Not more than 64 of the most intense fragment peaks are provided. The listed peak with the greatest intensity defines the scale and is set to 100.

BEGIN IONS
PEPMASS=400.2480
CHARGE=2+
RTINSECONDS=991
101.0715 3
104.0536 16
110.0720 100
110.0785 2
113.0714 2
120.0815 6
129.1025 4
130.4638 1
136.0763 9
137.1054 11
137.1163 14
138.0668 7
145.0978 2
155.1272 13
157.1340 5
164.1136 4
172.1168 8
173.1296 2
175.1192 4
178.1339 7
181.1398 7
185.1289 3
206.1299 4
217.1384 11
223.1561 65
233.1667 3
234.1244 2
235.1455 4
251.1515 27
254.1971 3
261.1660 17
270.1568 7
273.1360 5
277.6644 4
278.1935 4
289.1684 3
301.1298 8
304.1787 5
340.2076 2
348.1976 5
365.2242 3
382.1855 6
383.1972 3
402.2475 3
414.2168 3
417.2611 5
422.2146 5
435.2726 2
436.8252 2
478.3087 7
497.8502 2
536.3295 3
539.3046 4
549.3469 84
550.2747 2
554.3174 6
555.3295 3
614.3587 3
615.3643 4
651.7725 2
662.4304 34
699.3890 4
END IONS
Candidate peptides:
- HIALSPR[+6.0201] (50%)
- HLALSPR[+6.0201] (50%)
These differ only by I and L, which have the same mass.
Annotated peaks for the leading candidate: {"110.0720": "imm H", "157.1340": "internal IA-CO", "164.1136": "y1-NH3+", "181.1398": "y1+", "185.1289": "internal IA", "223.1561": "a2+", "251.1515": "b2+", "261.1660": "y2-NH3+", "278.1935": "y2+", "304.1787": "b3-H2O+", "348.1976": "y3-NH3+", "365.2242": "y3+", "417.2611": "b4-H2O+", "435.2726": "b4+", "478.3087": "y4+", "549.3469": "y5+", "662.4304": "y6+"}

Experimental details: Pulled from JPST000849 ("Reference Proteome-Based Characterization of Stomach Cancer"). Taxonomy: Homo sapiens. Sample details: strain: SNU-16; material: cells; health: stomach cancer; fraction: fraction 6. The enzyme used for digestion was trypsin. Fragmentation: HCD; instrument: Q Exactive.